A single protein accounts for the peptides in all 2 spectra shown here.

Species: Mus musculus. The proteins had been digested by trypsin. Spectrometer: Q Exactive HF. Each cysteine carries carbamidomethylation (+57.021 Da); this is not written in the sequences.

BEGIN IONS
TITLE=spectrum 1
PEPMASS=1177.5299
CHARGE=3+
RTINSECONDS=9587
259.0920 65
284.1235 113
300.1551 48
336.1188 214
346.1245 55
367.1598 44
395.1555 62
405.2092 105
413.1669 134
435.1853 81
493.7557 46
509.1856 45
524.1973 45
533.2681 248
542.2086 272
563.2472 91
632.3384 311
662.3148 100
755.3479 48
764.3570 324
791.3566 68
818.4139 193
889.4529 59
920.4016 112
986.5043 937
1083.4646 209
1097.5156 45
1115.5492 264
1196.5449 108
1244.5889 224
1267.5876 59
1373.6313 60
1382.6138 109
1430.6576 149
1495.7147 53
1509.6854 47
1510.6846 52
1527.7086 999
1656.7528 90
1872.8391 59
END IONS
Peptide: DGYVQVEEYIADLYSEEPGEEEPAWVQTER (confident)
Identified fragments:
| m/z | ion |
|---|---|
| 259.0920 | internal-EE |
| 284.1235 | internal-EPG |
| 300.1551 | internal-IAD |
| 336.1188 | b(3) |
| 346.1245 | internal-SEE |
| 405.2092 | y(3) |
| 413.1669 | internal-EEPG |
| 435.1853 | b(4) |
| 493.7557 | y(8)^2 |
| 509.1856 | internal-YSEE |
| 533.2681 | y(4) |
| 542.2086 | internal-PGEEE |
| 563.2472 | b(5) |
| 632.3384 | y(5) |
| 662.3148 | b(6) |
| 755.3479 | y(13)-H2O^2 |
| 764.3570 | y(13)^2 |
| 791.3566 | b(7) |
| 818.4139 | y(6) |
| 889.4529 | y(7) |
| 920.4016 | b(8) |
| 986.5043 | y(8) |
| 1083.4646 | b(9) |
| 1115.5492 | y(9) |
| 1196.5449 | b(10) |
| 1244.5889 | y(10) |
| 1267.5876 | b(11) |
| 1373.6313 | y(11) |
| 1382.6138 | b(12) |
| 1430.6576 | y(12) |
| 1509.6854 | y(13)-H2O |
| 1510.6846 | y(13)-NH3 |
| 1527.7086 | y(13) |
| 1656.7528 | y(14) |
| 1872.8391 | y(16) |

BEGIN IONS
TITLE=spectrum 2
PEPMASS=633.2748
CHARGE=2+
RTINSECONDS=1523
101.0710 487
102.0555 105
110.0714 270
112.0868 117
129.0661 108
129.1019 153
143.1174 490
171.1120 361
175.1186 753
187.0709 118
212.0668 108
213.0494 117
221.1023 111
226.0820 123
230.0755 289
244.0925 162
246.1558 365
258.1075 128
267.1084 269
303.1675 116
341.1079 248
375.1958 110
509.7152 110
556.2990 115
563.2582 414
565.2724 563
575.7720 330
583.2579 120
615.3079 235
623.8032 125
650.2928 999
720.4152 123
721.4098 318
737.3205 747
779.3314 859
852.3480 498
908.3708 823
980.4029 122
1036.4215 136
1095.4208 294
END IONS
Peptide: VADQDGDSMATR (confident)
Identified fragments:
| m/z | ion |
|---|---|
| 101.0710 | immonium Q |
| 112.0868 | immonium R-NH3 |
| 143.1174 | a(2) |
| 171.1120 | b(2) |
| 175.1186 | y(1) |
| 565.2724 | y(5) |
| 737.3205 | y(7) |
| 852.3480 | y(8) |
| 980.4029 | y(9) |
| 1095.4208 | y(10) |
Probable second peptide in the scan: DNQEESGMEAR (2+), giving b(2) 230.0755, y(2) 246.1558, y(3) 375.1958, y(5) 563.2582, y(6) 650.2928, y(7) 779.3314, y(8) 908.3708

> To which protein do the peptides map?
Reticulocalbin-3 (Rcn3, Q8BH97).

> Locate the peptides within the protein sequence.
VADQDGDSMATR (174-185), DGYVQVEEYIADLYSEEPGEEEPAWVQTER (217-246).

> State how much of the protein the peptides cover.
Together they cover 42 out of 328 residues (13%).